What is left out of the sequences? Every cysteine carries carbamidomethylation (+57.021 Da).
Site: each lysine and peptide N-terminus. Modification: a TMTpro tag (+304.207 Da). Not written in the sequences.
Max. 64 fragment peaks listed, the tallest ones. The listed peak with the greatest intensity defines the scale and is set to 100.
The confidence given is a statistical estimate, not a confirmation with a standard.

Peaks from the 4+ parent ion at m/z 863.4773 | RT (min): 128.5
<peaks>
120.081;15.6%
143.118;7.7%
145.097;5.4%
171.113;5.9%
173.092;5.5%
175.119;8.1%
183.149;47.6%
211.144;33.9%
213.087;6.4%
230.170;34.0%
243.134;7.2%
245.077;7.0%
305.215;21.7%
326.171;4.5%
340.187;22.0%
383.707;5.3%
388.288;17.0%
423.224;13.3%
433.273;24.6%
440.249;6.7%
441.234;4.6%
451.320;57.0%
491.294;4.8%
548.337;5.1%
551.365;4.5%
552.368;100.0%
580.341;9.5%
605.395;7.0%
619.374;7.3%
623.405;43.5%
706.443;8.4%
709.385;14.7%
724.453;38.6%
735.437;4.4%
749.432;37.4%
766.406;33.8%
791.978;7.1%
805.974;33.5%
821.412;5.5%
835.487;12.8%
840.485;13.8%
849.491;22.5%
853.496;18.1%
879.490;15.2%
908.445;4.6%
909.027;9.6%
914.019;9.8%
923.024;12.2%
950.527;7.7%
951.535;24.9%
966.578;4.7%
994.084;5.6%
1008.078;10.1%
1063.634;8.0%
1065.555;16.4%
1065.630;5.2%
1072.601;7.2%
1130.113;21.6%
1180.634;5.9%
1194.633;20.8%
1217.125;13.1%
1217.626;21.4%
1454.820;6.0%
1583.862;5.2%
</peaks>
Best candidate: QFEGLADKLSFGLEDEPLETATK [99%]
Chemical formula: C137[13C]21H251N29[15N]6O49
Monoisotopic mass: 3449.8752 Da
Error: +1.4 ppm
Bond coverage: 22 of 22
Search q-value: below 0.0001
Fragment ions:
ion	m/z
y2	552.37
y1	451.32
int PL-CO	183.15
y3	623.41
y4	724.45
b8++	749.43
int PL	211.14
b4	766.41
b9++	805.97
b12++	951.54
b1	433.27
b10++	849.49
int EPL	340.19
cleaved tag	305.22
b15++	1130.11
b16++	1194.63
y5	853.50
b7	1065.56
immonium F	120.08
b5	879.49
b3	709.39
b10-H2O++	840.49
y5-H2O	835.49
b11++	923.02
b13++	1008.08
b11-H2O++	914.02
b2	580.34
y4-H2O	706.44
y7	1063.63
int GL-CO	143.12
b6	950.53
int ADK	619.37
b14++	1072.60
int LE	243.13
int ED	245.08
y3-H2O	605.40
int GL	171.11
int TA	173.09
int TA-CO	145.10
int DK	548.34
y6	966.58
int PLET	441.23
Looks chimeric with: WNTDSVEEFLSEKLER [z=3] - y1 175.12, b4 821.41, b5 908.45, y6 1065.63, y9 1454.82, y10 1583.86

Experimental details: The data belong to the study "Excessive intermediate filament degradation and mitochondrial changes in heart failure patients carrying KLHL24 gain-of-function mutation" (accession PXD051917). Sample from Homo sapiens. The protease used was trypsin. Acquired on Orbitrap Exploris 480 with HCD.